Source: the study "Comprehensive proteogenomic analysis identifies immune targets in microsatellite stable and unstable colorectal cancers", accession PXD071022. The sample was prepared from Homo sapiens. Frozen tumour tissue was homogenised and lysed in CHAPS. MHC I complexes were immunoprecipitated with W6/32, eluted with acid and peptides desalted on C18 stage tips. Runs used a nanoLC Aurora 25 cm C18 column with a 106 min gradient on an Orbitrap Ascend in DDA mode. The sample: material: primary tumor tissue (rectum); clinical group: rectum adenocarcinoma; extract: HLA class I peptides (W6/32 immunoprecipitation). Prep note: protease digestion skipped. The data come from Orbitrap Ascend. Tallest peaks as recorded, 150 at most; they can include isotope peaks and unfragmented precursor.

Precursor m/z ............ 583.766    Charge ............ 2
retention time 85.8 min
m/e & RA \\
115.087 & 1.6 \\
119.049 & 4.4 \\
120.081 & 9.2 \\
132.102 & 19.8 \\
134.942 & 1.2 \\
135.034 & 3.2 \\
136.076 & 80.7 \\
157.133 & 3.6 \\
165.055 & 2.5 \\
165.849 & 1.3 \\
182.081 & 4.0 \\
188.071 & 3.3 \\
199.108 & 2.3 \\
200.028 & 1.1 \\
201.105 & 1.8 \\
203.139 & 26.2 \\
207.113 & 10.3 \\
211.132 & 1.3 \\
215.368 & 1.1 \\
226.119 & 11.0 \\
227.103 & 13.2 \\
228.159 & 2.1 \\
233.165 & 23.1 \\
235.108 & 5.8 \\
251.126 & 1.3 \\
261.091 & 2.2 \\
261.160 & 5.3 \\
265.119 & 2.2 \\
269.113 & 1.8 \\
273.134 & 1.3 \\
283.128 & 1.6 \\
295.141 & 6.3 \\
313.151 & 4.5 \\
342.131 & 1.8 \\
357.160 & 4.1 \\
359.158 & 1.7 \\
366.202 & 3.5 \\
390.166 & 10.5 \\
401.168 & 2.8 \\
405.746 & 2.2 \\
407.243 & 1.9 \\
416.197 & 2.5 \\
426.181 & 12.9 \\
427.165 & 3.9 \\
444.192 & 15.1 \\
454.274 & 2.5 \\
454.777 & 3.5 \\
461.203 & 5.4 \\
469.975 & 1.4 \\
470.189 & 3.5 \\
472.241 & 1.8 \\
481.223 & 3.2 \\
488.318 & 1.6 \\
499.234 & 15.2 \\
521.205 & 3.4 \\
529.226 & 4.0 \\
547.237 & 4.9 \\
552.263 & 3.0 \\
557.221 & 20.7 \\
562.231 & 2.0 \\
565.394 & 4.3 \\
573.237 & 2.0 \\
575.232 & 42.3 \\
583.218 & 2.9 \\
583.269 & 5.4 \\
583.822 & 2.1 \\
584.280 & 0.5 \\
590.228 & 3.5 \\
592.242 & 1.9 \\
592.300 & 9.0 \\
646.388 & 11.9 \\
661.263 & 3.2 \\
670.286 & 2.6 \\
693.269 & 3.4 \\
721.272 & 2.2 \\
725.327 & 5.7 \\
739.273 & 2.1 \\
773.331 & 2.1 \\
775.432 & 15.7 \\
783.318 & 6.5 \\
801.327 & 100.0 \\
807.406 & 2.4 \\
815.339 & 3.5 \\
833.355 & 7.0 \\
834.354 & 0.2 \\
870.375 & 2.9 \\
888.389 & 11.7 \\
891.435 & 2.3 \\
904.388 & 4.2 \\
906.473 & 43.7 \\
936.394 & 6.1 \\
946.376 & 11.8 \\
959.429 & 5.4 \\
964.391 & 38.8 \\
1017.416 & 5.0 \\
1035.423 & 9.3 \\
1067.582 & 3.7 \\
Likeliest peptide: MPQSMPEYAL
P(correct): 0.98
Not ruled out: none close
Modifications: none | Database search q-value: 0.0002 | Source protein: Lon protease homolog 2, peroxisomal (LONP2, Q86WA8) | Residues: 300-309 | Organism: Homo sapiens | Order not shown by the fragments: M1-Q3, P6-E7
Labelled peaks: 801.327 [b7], 136.076 [imm. Y], 575.232 [b5], 964.391 [b8], 203.139 [y2], 557.221 [b5-H2O], 132.102 [y1], 444.192 [b4], 227.103 [internal PE], 426.181 [b4-H2O], 946.376 [b8-H2O], 226.119 [internal PQ], 390.166 [internal PEY], 207.113 [internal YA-CO], 1035.423 [b9], 592.300 [y5], 783.318 [b7-H2O], 295.141 [internal PQS-H2O], 936.394 [a8], 235.108 [internal YA], 461.203 [internal PEYA], 1017.416 [b9-H2O], 547.237 [a5], 313.151 [internal PQS], 357.160 [b3], 427.165 [b4-NH3], 366.202 [y3], 521.205 [internal MPEY], 670.286 [internal PQSMPE], 416.197 [a4], 199.108 [internal PE-CO], 773.331 [a7], 201.105 [a2]